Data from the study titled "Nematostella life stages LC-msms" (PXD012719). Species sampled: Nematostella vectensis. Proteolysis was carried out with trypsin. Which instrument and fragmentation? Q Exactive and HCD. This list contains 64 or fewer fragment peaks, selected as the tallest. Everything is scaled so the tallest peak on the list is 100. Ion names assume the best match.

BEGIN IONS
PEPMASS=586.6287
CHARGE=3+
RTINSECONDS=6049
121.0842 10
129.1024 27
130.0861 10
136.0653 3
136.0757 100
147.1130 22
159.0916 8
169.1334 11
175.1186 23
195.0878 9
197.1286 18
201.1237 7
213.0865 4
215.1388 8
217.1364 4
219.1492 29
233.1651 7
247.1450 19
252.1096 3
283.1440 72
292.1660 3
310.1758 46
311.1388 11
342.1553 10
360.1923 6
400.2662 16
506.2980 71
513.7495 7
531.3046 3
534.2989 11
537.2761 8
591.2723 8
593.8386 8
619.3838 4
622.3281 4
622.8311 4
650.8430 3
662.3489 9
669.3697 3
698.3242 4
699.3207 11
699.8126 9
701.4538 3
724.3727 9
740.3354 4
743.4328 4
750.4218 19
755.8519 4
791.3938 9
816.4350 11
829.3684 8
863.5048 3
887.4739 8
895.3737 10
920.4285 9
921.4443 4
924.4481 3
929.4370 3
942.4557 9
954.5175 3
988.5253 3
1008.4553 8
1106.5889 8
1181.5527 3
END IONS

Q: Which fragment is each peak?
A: 147.11 = y(1)+, 310.18 = y(2)+, 506.30 = y(4)+, 619.38 = y(5)+, 750.42 = y(6)+, 863.50 = y(7)+, 1106.59 = y(9)+, 622.33 = y(10)++, 650.84 = y(11)++, 724.37 = y(12)++, 311.14 = b(2)+, 895.37 = b(7)+, 1008.46 = b(8)+, 129.10 = y(1)-H2O+, 130.09 = y(1)-NH3+, 292.17 = y(2)-H2O+, 283.14 = a(2)+, 169.13 = PV-CO internal, 195.09 = GH internal, 197.13 = PV internal, 252.11 = HN internal, 342.16 = FGH internal, 360.19 = PVY internal, 136.08 = Y immonium, 622.83 = y(10)++ isotope

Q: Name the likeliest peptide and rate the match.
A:
  FYFGHNEIMIPVYK 99%

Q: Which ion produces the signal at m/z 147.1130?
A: m/z 147.1130 is identified as y(1)+, representing the last residue (K), charge 1+.